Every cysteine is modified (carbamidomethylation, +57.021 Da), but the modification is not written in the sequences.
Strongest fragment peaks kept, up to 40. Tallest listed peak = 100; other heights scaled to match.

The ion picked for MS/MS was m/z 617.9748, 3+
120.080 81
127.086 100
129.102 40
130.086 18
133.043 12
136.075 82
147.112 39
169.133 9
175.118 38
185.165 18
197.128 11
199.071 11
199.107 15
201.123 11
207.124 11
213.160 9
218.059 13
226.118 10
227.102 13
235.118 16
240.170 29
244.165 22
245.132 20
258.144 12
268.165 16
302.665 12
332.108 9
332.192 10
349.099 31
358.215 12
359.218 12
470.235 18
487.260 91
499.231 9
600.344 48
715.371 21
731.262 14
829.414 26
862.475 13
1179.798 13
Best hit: LVCGMVSYLNDLPSQR, 90%
Modified residues: only the fixed ones
Chemical formula: C79H130N22O25S2
Calculated mass: 1850.9019 Da
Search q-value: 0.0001
Protein's organism: Homo sapiens
Order not shown by the fragments: L1-V2, C3-L9, P13-Q15
Explained peaks: y4 487.260, imm Y 136.075, y5 600.344, y1 175.118, int CGM 349.099, y7 829.414, y6 715.371, a2 185.165, y4-NH3 470.235, imm C(cam) 133.043, b2 213.160

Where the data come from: Sample origin: Homo sapiens. The sample: strain: OCI-AML5; material: cells. Digestion enzyme: trypsin. How were the spectra acquired? On Q Exactive HF, using HCD.